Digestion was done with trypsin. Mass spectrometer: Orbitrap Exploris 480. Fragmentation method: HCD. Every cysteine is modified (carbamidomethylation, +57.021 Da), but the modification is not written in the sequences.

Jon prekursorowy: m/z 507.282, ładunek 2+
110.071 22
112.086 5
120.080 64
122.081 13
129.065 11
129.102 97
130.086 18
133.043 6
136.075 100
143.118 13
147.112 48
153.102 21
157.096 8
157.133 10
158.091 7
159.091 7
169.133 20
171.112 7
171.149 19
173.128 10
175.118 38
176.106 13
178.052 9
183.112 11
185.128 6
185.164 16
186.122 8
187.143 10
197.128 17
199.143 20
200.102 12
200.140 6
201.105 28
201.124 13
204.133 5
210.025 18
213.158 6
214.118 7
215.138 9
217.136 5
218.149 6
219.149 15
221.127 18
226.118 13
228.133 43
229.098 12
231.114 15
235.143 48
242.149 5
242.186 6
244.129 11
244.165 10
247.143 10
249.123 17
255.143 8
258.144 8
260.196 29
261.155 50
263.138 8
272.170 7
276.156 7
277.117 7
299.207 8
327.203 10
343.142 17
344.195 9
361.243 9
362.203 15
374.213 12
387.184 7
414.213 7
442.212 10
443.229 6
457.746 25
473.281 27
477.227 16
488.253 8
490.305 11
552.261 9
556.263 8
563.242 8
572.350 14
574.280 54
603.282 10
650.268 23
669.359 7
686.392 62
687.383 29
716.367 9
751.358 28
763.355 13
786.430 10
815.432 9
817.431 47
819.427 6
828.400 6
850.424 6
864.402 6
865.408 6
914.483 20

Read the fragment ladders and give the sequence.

The neutral mass is 1012.549 Da for the 2+ precursor at m/z 507.282.

For the y series, read from the C-terminus and start from water plus a proton (19.018):
y1 175.118: +156.100 = R
y3 374.213: +199.095 = maybe A + Q; order not shown
y4 473.281: +99.068 = V
y5 572.350: +99.069 = V
y6 686.392: +114.042 = N
y7 817.431: +131.039 = M
y8 914.483: +97.052 = P
End of the y ladder to MH+: 99.07 = V

b-ion series, N-terminus onward, starting at 1.007 (a proton):
b2 197.128: +196.121 = maybe P + V; order not shown
b4 442.212: +245.084 = maybe M + N; order not shown

Sequence with mass gaps: VPMNVV<gap 199.095>R.

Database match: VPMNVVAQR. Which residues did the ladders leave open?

199.095 Da is AQ, whose residues add up to 199.096.
Its calculated mass is 1012.549 Da, and the precursor gives 1012.549.

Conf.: 0.99
Peaks accounted for:
112.086: imm. R-NH3
158.091: y1-NH3
169.133: a2
175.118: y1
197.128: b2
374.213: y3
414.213: a4
442.212: b4
457.746: y8²⁺
473.281: y4
572.350: y5
669.359: y6-NH3
686.392: y6
817.431: y7
914.483: y8